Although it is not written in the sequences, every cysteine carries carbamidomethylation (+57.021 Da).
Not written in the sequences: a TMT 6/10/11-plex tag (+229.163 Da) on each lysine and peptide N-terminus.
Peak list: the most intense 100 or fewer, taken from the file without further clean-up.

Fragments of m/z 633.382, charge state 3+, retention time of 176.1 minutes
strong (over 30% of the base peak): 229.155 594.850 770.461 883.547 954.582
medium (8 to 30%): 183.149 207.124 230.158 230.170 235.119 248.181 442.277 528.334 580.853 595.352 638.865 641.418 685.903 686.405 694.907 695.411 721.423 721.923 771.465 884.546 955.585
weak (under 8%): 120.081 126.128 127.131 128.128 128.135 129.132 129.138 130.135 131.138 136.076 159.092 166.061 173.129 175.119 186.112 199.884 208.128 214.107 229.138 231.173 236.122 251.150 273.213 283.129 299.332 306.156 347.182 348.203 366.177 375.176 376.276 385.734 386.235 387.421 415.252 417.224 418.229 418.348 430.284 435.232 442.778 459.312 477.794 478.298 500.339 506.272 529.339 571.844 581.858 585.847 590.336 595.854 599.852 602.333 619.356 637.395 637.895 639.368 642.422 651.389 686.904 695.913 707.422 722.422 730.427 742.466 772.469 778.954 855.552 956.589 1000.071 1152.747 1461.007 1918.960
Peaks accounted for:
126.13: reporter
127.13: reporter
128.13: reporter
128.14: reporter
129.13: reporter
129.14: reporter
130.14: reporter
131.14: reporter
207.12: internal PH-CO
208.13: internal PH-CO M+1
229.16: y2
230.16: y2 M+1
230.17: cleaved tag
231.17: cleaved tag M+1
235.12: internal PH
236.12: internal PH M+1
251.15: internal HL
273.21: a1
306.16: internal APH
348.20: internal PHL
415.25: b2
435.23: internal PHLS
500.34: a3
506.27: internal PHLSA
528.33: b3
529.34: b3 M+1
585.85: b9-H2O^2
594.85: b9^2
595.35: b9^2 M+1
595.85: b9^2 M+2
641.42: b4
642.42: b4 M+1
651.39: b10^2
685.90: y13^2
686.41: y13^2 M+1
686.90: y13^2 M+2
694.91: b11^2
695.41: b11^2 M+1
695.91: b11^2 M+2
721.42: b12-H2O^2
721.92: b12-H2O^2 M+1
722.42: b12-H2O^2 M+2
730.43: b12^2
742.47: a5
770.46: b5
771.47: b5 M+1
772.47: b5 M+2
778.95: b13^2
855.55: a6
883.55: b6
884.55: b6 M+1
954.58: b7
955.59: b7 M+1
956.59: b7 M+2
Likeliest peptide: ANLLEIAPHLSAPLPI
Confidence: 0.99
Mods: only the fixed ones; Formula: C86[13C]4H149N20[15N]O23; Calculated mass: 1897.1240 Da; Cleavages seen: 12 of 15; Precursor neutral mass: 1897.124 Da

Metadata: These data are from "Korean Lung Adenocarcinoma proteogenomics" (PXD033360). Sample source (organism): Homo sapiens. Conditions of this sample: material: lung tissue; clinical group: never-smoker lung adenocarcinoma without EGFR or ALK alteration; extract: tryptic peptides, high-pH reversed-phase fraction, global proteome; fraction: 4. The sample was digested using trypsin. Precursors were fragmented using HCD; instrument: Q Exactive.